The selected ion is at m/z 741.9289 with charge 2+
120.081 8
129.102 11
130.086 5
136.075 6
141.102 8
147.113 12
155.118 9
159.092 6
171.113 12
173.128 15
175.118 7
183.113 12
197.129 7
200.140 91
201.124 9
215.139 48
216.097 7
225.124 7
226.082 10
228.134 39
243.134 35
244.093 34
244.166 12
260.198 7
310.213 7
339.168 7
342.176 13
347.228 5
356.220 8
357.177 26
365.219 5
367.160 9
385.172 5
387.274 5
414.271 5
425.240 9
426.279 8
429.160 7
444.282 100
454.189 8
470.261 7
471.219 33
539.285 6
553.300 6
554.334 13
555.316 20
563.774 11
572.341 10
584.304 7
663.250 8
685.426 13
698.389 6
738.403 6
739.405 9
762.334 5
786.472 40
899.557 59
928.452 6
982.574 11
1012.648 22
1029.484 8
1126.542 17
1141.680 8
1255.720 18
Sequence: NINEIITLQPSLK
Estimated confidence: 0.99
Other candidates: n/a
Modifications: none; Chemical formula: C66H115N17O21; Mass error: -1.4 ppm; Bonds covered: 11 of 12; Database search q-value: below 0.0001; Precursor neutral mass: 1481.843 Da; Stretches of unproven order: N1-I2
Fragment assignments:
147.113	y1
260.198	y2
347.228	y3
444.282	y4
572.341	y5
685.426	y6
786.472	y7
899.557	y8
1012.648	y9
1141.680	y10
1255.720	y11
228.134	b2
342.176	b3
471.219	b4
584.304	b5
129.102	y1-H2O
130.086	y1-NH3
554.334	y5-H2O
555.316	y5-NH3
454.189	b4-NH3
200.140	a2
173.128	int SL-CO
183.113	int SL-H2O
197.129	int IT-H2O
201.124	int SL
215.139	int IT
216.097	int NE-CO
225.124	int EI-H2O
226.082	int NE-H2O
243.134	int EI
244.093	int NE
339.168	int INE-H2O
356.220	int EII
357.177	int INE
470.261	int INEI

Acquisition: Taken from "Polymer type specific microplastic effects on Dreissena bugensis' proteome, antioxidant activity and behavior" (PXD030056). Sample: Dreissena rostriformis bugensis. Sample details: material: digestive gland. Enzymatic digestion was performed using trypsin. The instrument used was Q Exactive HF-X.